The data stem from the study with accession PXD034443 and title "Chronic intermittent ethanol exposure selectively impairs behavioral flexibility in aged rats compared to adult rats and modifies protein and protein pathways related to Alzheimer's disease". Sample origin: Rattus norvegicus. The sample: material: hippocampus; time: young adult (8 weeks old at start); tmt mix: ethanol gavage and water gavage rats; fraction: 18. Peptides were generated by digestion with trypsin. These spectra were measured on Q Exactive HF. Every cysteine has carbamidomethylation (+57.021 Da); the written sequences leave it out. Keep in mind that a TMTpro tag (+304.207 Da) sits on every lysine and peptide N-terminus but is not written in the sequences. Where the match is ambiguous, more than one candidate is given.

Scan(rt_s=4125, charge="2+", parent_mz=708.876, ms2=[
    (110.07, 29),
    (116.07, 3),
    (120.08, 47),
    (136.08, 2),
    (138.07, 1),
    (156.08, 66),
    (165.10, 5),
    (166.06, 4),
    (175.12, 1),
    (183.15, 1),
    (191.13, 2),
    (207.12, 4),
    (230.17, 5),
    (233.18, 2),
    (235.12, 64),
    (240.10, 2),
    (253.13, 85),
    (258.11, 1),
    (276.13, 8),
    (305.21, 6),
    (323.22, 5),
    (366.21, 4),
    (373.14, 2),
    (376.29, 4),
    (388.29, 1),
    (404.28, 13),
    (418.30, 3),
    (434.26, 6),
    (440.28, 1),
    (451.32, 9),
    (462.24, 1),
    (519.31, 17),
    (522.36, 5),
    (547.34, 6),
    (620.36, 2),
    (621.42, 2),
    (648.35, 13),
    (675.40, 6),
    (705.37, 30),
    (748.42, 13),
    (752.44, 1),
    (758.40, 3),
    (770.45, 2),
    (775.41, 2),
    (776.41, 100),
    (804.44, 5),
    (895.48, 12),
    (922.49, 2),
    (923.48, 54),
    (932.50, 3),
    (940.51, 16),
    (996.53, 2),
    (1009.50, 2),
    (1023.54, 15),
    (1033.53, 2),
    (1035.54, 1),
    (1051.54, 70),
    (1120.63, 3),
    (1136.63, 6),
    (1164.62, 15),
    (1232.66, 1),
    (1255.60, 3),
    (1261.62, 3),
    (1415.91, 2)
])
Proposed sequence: VDEGAFQLPH
Confidence: near certain, 99%
Modified residues: only the fixed ones
Chemical formula: C58[13C]7H98N14[15N]2O19
Theoretical neutral mass: 1415.7370 Da
Share of listed intensity explained: 85%
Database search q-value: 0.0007
Protein: RAS protein activator like 1 (Rasal1, D3ZHY9)
Location: 625-634
Species: Rattus norvegicus
Observed mass: 1415.737 Da
Cleavage: one end was not made by the enzyme
Order not shown by the fragments: none
Marked peaks:
156.08: y1
253.13: y2
366.21: y3
404.28: b1
519.31: b2
648.35: b3
705.37: b4
776.41: b5
923.48: b6
1051.54: b7
1164.62: b8
138.07: y1-18
235.12: y2-18
758.40: b5-18
1033.53: b7-18
376.29: a1
620.36: a3
748.42: a5
895.48: a6
1023.54: a7
1136.63: a8
240.10: EGA-18 internal
258.11: EGA internal
276.13: FQ internal
373.14: DEGA internal
110.07: H immonium
120.08: F immonium
305.21: intact tag